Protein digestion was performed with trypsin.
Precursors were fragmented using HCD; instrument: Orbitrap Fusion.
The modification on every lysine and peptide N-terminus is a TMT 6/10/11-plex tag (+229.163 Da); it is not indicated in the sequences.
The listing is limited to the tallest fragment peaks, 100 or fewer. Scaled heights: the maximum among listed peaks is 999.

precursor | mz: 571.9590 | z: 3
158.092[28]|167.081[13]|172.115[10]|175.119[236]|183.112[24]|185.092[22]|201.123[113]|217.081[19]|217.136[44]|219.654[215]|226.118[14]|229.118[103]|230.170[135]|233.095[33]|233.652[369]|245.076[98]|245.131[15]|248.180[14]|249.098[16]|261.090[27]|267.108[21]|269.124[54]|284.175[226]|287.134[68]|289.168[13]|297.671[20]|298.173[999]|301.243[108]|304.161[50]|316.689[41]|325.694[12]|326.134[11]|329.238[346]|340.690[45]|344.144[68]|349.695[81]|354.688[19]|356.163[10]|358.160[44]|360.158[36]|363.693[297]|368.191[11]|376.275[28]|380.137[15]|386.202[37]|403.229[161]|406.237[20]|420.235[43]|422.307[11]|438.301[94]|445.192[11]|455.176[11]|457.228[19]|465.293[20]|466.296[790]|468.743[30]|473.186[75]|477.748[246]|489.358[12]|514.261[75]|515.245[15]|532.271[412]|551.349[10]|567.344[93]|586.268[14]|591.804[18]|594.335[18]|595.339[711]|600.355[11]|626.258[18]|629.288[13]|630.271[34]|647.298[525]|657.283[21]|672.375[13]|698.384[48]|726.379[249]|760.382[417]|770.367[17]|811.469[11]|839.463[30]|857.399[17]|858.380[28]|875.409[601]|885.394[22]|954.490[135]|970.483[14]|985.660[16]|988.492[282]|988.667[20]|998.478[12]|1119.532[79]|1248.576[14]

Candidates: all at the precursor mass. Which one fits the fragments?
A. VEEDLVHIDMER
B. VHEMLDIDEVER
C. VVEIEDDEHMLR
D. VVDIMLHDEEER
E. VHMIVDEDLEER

B, VHEMLDIDEVER. Matched b and y ions per candidate: 4 for A, 22 for B, 3 for C, 5 for D and 7 for E.

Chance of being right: 0.99
Identified fragments: 298.173 [b_3²⁺]; 466.296 [b_2]; 595.339 [b_3]; 875.409 [y_7]; 647.298 [y_5]; 760.382 [y_6]; 532.271 [y_4]; 233.652 [b_2²⁺]; 329.238 [b_1]; 363.693 [b_4²⁺]; 988.492 [y_8]; 726.379 [b_4]; 477.748 [b_6²⁺]; 175.119 [y_1]; 403.229 [y_3]; 230.170 [tag ion]; 954.490 [b_6]; 201.123 [LD-CO internal]; 301.243 [a_1]; 229.118 [LD internal]; 245.076 [DE internal]; 438.301 [a_2]; 567.344 [a_3]; 1119.532 [y_9]; 514.261 [y_4-H2O]; 473.186 [DIDE internal]; 287.134 [y_2-NH3]; 344.144 [DID internal]; 304.161 [y_2]; 698.384 [a_4]; 358.160 [IDE internal]; 217.136 [ML-CO internal]; 420.235 [b_5²⁺]; 386.202 [y_3-NH3]; 360.158 [MLD internal]; 630.271 [y_5-NH3]; 233.095 [EM-CO internal]; 839.463 [b_5]; 468.743 [b_6-H2O²⁺]; 858.380 [y_7-NH3]; 158.092 [y_1-NH3]; 261.090 [EM internal]; 267.108 [HE internal]; 457.228 [LDID internal]; 217.081 [DE-CO internal]; 354.688 [b_4-H2O²⁺]; 591.804 [b_8²⁺]; 857.399 [y_7-H2O]; 249.098 [HE-H2O internal]; 245.131 [ML internal]; 515.245 [y_4-NH3]; 970.483 [y_8-H2O]; 1248.576 [y_10]; 289.168 [b_3-H2O²⁺]; 629.288 [y_5-H2O]; 811.469 [a_5]